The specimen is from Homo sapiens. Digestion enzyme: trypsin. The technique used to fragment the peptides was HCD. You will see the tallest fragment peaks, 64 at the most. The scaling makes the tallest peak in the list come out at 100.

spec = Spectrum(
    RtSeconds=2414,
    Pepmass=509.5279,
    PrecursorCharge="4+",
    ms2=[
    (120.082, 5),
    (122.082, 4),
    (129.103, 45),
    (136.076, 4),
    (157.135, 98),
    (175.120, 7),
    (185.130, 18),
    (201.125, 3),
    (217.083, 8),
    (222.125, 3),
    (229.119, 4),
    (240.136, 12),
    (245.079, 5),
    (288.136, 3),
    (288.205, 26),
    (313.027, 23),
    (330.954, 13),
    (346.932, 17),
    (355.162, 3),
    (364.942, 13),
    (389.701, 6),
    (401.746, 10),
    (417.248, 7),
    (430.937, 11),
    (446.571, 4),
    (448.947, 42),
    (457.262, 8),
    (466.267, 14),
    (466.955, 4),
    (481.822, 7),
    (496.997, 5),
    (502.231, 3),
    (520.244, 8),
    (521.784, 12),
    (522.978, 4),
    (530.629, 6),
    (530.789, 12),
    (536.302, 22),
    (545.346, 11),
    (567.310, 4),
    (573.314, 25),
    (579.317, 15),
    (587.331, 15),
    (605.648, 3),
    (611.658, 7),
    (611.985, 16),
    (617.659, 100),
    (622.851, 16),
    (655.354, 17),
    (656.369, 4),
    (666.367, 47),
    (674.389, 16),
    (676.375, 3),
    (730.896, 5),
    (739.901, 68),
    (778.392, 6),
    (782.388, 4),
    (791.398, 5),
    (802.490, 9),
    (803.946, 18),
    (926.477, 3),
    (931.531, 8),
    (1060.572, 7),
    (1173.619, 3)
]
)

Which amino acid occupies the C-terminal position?
Arginine, written R.

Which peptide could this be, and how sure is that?
- AIDEKFSALEEKEKELR, probability 99%

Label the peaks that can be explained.
120.082 -> immonium F, 157.135 -> a2+, 175.120 -> y1+, 185.130 -> b2+, 201.125 -> ID-CO internal, 217.083 -> DE-CO internal, 229.119 -> ID internal, 245.079 -> DE internal, 288.205 -> y2+, 401.746 -> y6++, 417.248 -> y3+, 457.262 -> y7-H2O++, 466.267 -> y7++, 520.244 -> DEKF internal, 521.784 -> y8-H2O++, 530.789 -> y8++, 536.302 -> y13+++, 545.346 -> y4+, 579.317 -> y14+++, 587.331 -> y9++, 617.659 -> y15+++, 622.851 -> y10++, 655.354 -> y16+++, 666.367 -> y11++, 674.389 -> y5+, 730.896 -> y12-H2O++, 739.901 -> y12++, 791.398 -> b7+, 802.490 -> y6+, 803.946 -> y13++, 931.531 -> y7+, 1060.572 -> y8+

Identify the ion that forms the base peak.
The peak at m/z 617.659 comes from y15+++, that is, the last 15 residues (DEKFSALEEKEKELR), charge 3+.

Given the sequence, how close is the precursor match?
Computed m/z 509.5231, giving +9.4 ppm error.